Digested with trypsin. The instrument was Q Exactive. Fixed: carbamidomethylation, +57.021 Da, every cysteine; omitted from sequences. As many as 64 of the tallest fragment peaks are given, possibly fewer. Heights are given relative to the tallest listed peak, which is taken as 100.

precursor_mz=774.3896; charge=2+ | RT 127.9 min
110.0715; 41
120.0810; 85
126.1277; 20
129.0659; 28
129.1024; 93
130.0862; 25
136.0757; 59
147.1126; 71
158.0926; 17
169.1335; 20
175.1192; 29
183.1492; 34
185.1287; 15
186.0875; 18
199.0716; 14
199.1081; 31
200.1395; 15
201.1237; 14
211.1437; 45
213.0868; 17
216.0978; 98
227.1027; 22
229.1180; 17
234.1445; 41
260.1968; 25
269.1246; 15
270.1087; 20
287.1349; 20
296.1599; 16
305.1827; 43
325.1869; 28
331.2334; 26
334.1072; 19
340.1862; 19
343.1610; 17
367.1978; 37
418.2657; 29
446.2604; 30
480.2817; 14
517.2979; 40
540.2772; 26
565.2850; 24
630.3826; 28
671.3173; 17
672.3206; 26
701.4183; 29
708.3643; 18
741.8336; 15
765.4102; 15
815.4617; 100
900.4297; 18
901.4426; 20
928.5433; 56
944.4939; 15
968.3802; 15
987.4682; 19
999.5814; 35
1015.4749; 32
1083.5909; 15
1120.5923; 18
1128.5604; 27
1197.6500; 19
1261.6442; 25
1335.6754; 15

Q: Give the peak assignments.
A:
mz,ion
147.1126,y1
260.1968,y2
331.2334,y3
446.2604,y4
517.2979,y5
630.3826,y6
701.4183,y7
815.4617,y8
928.5433,y9
999.5814,y10
1261.6442,y12
216.0978,b2
287.1349,b3
129.1024,y1-H2O
130.0862,y1-NH3
1197.6500,y12-CH4SO
199.0716,b2-NH3
269.1246,b3-H2O
270.1087,b3-NH3
334.1072,internal ADM[+15.9949]

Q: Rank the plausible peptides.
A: {"TNADM[+15.9949]ALNALADALK": 0.99}